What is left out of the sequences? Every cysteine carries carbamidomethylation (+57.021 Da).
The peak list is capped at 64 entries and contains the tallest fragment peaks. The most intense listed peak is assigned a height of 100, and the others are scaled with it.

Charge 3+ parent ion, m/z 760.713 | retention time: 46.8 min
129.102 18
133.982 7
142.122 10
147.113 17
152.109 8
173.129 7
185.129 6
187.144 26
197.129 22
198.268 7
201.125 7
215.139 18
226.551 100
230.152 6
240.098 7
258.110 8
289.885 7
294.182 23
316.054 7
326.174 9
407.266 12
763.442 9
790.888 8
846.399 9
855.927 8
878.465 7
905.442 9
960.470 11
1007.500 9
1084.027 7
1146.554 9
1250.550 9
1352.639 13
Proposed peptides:
  LTEQVETKTNEEDEQVLFK, probability 0.99
PTMs: none | Molecular formula: C98H158N24O38 | Monoisotopic mass: 2279.1169 Da | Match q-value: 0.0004 | Protein match: RanBD1 domain-containing protein (FOMPIDRAFT_1026500, S8F3M4) | Residues: 25-43 | Measured neutral mass: 2279.117 Da
Labelled peaks:
129.102: y1-H2O
147.113: y1
187.144: a2
197.129: b2-H2O
215.139: b2
230.152: int(TK)
240.098: int(EQ-H2O)
258.110: int(EQ)
294.182: y2
326.174: b3-H2O
407.266: y3
763.442: y6
790.888: y13 2+
846.399: y14-H2O 2+
878.465: y7
960.470: y16-NH3 2+
1007.500: y8
1084.027: y18 2+

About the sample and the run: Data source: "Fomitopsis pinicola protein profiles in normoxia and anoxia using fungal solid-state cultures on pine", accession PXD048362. The sample material stems from Fomitopsis pinicola. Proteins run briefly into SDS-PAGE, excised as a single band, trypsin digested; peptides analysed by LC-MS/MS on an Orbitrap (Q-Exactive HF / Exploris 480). Proteins were subjected to digestion with trypsin. Acquisition instrument: Orbitrap Exploris 480.